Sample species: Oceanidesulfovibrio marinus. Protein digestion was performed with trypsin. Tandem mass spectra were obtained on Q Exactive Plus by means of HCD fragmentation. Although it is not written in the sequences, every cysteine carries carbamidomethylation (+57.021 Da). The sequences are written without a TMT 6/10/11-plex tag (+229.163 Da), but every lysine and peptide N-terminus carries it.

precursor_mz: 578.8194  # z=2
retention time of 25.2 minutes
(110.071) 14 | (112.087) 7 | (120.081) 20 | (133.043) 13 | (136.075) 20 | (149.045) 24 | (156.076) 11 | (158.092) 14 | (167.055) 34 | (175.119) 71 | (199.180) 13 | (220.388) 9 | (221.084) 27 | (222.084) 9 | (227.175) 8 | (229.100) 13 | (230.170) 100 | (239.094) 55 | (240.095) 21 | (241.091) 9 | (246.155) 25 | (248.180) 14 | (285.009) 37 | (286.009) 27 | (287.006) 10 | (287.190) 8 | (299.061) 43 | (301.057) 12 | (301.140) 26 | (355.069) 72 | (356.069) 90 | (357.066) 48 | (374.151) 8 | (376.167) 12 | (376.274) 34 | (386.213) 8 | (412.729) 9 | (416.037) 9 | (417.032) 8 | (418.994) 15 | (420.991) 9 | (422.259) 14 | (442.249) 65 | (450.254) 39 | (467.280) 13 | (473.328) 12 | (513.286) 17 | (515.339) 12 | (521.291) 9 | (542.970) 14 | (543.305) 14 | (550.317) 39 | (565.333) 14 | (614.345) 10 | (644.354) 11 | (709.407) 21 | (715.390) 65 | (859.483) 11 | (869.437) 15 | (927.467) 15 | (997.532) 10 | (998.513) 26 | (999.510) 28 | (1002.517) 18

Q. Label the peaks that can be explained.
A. 175.12 is y1, 644.35 is y5, 715.39 is y6, 442.25 is b2, 513.29 is b3, 709.41 is b5, 869.44 is b6, 158.09 is y1-NH3, 112.09 is immonium R-NH3, 133.04 is immonium C(cam), 230.17 is tag ion

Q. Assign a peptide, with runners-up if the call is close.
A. PDAPVCLR (0.98)